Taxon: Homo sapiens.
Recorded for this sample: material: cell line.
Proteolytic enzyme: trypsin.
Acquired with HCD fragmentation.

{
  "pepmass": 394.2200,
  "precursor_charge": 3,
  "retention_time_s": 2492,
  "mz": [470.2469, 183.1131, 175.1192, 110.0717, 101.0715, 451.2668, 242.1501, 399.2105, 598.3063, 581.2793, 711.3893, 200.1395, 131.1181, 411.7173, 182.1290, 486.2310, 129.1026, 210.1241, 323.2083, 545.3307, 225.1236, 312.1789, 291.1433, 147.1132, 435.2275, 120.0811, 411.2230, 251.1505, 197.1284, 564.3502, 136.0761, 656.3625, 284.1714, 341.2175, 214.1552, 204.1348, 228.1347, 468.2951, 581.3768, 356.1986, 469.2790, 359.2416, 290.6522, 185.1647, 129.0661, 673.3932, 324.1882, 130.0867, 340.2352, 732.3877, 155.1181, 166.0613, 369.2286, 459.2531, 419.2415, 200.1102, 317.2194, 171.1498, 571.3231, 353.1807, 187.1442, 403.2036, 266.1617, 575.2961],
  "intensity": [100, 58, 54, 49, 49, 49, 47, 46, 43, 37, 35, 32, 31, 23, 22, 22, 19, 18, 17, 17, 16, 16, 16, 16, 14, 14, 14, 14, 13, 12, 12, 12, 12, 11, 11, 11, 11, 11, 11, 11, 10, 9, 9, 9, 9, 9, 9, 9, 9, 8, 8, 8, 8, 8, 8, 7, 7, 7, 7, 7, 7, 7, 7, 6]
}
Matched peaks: 101.0715 -> a1; 110.0717 -> imm H; 175.1192 -> y1; 200.1102 -> y3^2+; 200.1395 -> a2; 210.1241 -> b2-H2O; 214.1552 -> internal LQ-CO; 228.1347 -> b2; 242.1501 -> internal LQ; 290.6522 -> y5-H2O^2+; 291.1433 -> y5-NH3^2+; 312.1789 -> y2; 323.2083 -> b3-H2O; 324.1882 -> b3-NH3; 341.2175 -> b3; 356.1986 -> y6^2+; 399.2105 -> y3; 411.2230 -> y7-H2O^2+; 411.7173 -> y7-NH3^2+; 451.2668 -> b4-H2O; 469.2790 -> b4; 470.2469 -> y4; 564.3502 -> b5-H2O; 581.2793 -> y5-NH3; 598.3063 -> y5; 711.3893 -> y6
Hits:
* QVLQLQASHR isolated at M+1, more likely than not
* QVLQ[+0.9840]LQASHR, less likely
Protein: Ribosome-binding protein 1 (RRBP1, Q9P2E9)
Protein positions: 865-874